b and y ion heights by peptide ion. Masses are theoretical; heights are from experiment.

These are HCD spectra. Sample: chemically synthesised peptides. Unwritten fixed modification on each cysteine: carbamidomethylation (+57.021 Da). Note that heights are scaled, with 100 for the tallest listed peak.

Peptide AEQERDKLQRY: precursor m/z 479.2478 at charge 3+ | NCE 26
```
201.087 17 = b2
354.214 4 = y5²⁺
429.209 4 = b7²⁺
466.241 13 = y3
485.751 4 = b8²⁺
489.778 12 = y7²⁺
554.299 16 = y8²⁺
579.325 17 = y4
618.328 100 = y9²⁺
682.849 35 = y10²⁺
707.420 5 = y5
729.316 5 = b6
857.411 5 = b7
```

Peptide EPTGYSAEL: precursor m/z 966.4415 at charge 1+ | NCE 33
```
227.103 42 = b2
261.145 42 = y2
328.150 25 = b3
332.182 25 = y3
385.172 83 = b4
548.235 100 = b5
635.267 42 = b6
706.304 75 = b7
835.347 25 = b8
837.399 33 = y8
```

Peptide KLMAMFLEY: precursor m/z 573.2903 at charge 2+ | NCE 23
```
182.081 73 = y1
242.186 1 = b2
311.124 16 = y2
361.690 2 = b6²⁺
373.227 6 = b3
418.232 7 = b7²⁺
424.208 5 = y3
444.264 5 = b4
482.753 8 = b8²⁺
571.276 8 = y4
575.304 20 = b5
702.317 2 = y5
722.373 30 = b6
773.354 2 = y6
835.457 58 = b7
904.394 1 = y7
964.499 100 = b8
```

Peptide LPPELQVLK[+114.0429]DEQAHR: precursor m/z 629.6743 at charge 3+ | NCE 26
```
175.119 2 = y1
211.144 13 = b2
312.178 1 = y2
383.215 2 = y3
499.244 2 = y7²⁺
511.274 2 = y4
555.786 2 = y8²⁺
605.320 2 = y9²⁺
640.316 2 = y5
669.350 2 = y10²⁺
725.892 4 = y11²⁺
755.343 4 = y6
777.451 2 = b7
790.413 3 = y12²⁺
838.939 100 = y13²⁺
887.466 10 = y14²⁺
997.481 3 = y7
1110.565 2 = y8
1209.633 1 = y9
```

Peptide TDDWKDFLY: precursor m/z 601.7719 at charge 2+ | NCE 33
```
182.081 100 = y1
217.082 39 = b2
295.165 11 = y2
332.109 27 = b3
518.188 12 = b4
646.283 6 = b5
685.356 14 = y5
761.310 32 = b6
871.435 9 = y6
908.378 53 = b7
986.462 14 = y7
1021.463 15 = b8
```

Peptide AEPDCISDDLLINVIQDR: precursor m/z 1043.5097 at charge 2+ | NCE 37
```
175.119 57 = y1
201.087 9 = b2
290.146 12 = y2
298.140 6 = b3
413.167 3 = b4
418.204 29 = y3
531.289 36 = y4
630.357 20 = y5
657.357 5 = y11²⁺
686.281 3 = b6
744.400 71 = y6
857.484 64 = y7
970.568 50 = y8
1083.652 45 = y9
1198.679 36 = y10
1313.706 27 = y11
1400.738 100 = y12
1513.822 18 = y13
1673.853 8 = y14
1788.880 5 = y15
1885.932 2 = y16
```